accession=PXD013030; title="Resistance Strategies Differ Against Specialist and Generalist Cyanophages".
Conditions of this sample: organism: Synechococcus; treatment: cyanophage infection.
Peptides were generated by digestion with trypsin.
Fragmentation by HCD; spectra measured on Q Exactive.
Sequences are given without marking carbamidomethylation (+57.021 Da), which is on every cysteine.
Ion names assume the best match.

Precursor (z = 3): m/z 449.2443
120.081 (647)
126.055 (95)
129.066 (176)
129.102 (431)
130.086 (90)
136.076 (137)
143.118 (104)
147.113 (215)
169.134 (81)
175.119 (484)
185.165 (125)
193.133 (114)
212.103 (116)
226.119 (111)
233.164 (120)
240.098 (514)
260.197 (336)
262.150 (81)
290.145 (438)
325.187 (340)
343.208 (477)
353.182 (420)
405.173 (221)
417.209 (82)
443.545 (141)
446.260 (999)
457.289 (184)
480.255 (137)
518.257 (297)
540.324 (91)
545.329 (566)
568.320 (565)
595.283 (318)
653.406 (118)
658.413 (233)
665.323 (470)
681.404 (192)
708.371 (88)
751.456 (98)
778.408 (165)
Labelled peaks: 175.119 y1 +R, 290.145 y2 +D, 405.173 y3 +D, 518.257 y4 +I, 665.323 y5 +F, 778.408 y6 +I, 343.208 b3 +RSV, 568.320 b5 +PQ, 681.404 b6 +I, 540.324 a5, 653.406 a6, 325.187 int VPQ, 120.081 Imm-F
Sequence: RSVPQIFIDDR
Confidence: almost certain, 99%
Modifications: none
Error: -2.9 ppm
Cleavages seen: 7 of 10
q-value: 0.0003
Measured neutral mass: 1344.711 Da
Stretches of unproven order: R1-V3, P4-Q5